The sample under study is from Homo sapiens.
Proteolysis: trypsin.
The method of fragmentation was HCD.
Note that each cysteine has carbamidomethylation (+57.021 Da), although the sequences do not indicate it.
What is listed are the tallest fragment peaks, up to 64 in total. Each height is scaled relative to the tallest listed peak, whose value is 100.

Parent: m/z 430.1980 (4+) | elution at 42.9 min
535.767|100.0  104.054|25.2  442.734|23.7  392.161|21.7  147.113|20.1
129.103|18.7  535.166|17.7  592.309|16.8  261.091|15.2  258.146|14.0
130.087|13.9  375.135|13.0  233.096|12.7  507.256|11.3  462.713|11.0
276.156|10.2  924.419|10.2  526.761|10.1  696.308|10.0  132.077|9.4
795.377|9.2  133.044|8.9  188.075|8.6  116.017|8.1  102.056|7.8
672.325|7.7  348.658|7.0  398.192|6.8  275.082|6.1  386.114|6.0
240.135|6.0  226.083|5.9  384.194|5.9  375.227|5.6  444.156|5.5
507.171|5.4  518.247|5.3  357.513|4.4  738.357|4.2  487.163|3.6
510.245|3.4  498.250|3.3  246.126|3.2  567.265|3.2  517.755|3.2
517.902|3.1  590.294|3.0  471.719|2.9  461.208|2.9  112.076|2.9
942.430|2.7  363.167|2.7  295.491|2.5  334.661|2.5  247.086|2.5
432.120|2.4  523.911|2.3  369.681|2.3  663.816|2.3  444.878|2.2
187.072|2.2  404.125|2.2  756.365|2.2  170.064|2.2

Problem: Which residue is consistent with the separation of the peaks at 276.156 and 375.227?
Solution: Spacing 99.071 -> valine (V), residue mass 99.068.

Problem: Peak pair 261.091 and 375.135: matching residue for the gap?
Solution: The two peaks differ by 114.044; this matches asparagine (N), residue mass 114.043.

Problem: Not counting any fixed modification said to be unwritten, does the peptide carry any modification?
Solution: Modifications to report: none.

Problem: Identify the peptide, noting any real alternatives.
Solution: {"MENCLGESRHEVEK": "99%"}

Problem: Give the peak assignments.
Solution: y9++ = 535.77, imm. M = 104.05, y7++ = 442.73, y1+ = 147.11, y1-H2O+ = 129.10, b4+ = 535.17, y10++ = 592.31, b2+ = 261.09, y2-H2O+ = 258.15, y1-NH3+ = 130.09, b3+ = 375.14, a2+ = 233.10, y8++ = 507.26, y2+ = 276.16, y9-H2O++ = 526.76, imm. C(cam) = 133.04, imm. E = 102.06, y11++ = 672.33, internal NC = 275.08, internal ENC-H2O = 386.11, y3+ = 375.23, a4+ = 507.17, y9+++ = 357.51, internal ESRH = 510.25, y8-H2O++ = 498.25, y7+++ = 295.49, internal NC-CO = 247.09, y11-NH3++ = 663.82, internal GE = 187.07, internal ENC = 404.13

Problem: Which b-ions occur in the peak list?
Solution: b2, b3 and b4.

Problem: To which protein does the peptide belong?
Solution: LIM domain and actin-binding protein 1 (LIMA1, Q9UHB6), residues 161 to 174.